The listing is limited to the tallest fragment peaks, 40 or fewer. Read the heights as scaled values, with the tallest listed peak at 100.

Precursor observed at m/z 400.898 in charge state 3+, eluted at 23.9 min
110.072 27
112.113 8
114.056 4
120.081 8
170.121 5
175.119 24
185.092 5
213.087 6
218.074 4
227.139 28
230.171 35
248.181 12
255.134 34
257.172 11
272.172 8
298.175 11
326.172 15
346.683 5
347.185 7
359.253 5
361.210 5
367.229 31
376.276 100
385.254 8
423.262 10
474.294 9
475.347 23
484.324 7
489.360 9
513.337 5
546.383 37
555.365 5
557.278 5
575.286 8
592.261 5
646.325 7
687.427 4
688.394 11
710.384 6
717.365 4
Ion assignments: 175.12 y1, 230.17 cleaved tag, 272.17 y2, 385.25 y3, 484.32 y4, 555.37 y5, 557.28 b3-H2O, 575.29 b3, 646.33 b4, 717.37 b5
Shortlist:
1. [TMT6plex]-EESAAVLPR - fairly confident
Formula: C49[13C]4H90N13[15N]O17
Theoretical neutral mass: 1199.6713 Da
Share of listed intensity explained: 20%
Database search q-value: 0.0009
Protein's organism: Rattus norvegicus
Neutral mass: 1199.672 Da
Order not shown by the fragments: E1-S3

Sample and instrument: The sample material stems from Rattus norvegicus. Digest: trypsin. Fragment spectra were generated by HCD and measured on Q Exactive HF.